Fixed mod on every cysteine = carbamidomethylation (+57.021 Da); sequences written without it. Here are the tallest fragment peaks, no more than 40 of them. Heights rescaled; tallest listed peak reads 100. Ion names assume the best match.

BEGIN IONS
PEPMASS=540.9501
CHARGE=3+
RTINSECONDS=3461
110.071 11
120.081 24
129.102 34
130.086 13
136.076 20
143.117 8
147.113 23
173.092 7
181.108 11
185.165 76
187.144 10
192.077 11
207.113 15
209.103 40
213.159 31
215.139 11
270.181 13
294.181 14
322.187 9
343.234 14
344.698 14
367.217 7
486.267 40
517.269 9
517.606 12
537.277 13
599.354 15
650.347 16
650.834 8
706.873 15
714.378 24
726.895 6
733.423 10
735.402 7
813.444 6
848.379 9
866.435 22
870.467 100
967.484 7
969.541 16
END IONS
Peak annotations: imm(H) (110.07); imm(F) (120.08); y1-H2O (129.10); y1-NH3 (130.09); y1 (147.11); a2 (181.11); b2 (209.10); y2 (294.18); b3 (322.19); y13³⁺ (517.27); y13³⁺ M+1 (517.61); y12²⁺ (706.87); y6 (735.40)
Interpretation: AHLSSFDKDNVLFK
Conf.: 90%
Not ruled out: -
PTMs: none; Theoretical neutral mass: 1619.8308 Da; Precursor mass error: -1.4 ppm; Intensity explained: 29%; Cleavages seen: 6 of 13; Protein match: GMP synthase [glutamine-hydrolyzing] (guaA, A0A414LBZ7); Residues: 104-117; Protein's organism: Bacteroides intestinalis; Measured neutral mass: 1619.828 Da; Stretches of unproven order: S4-K8, D9-L12
Looks chimeric with: IVGVDLPQNK (2+, m/z 541.81): b2 (213.16); b3 (270.18); y4 (486.27); y5 (599.35); y6 (714.38); y7 (813.44); y8 (870.47); y9 (969.54)

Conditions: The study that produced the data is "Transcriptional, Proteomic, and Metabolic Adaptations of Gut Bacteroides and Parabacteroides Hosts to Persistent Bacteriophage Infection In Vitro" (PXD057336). The protease here was trypsin. The mass spectrometer used was Orbitrap Exploris 480, with HCD as the fragmentation method.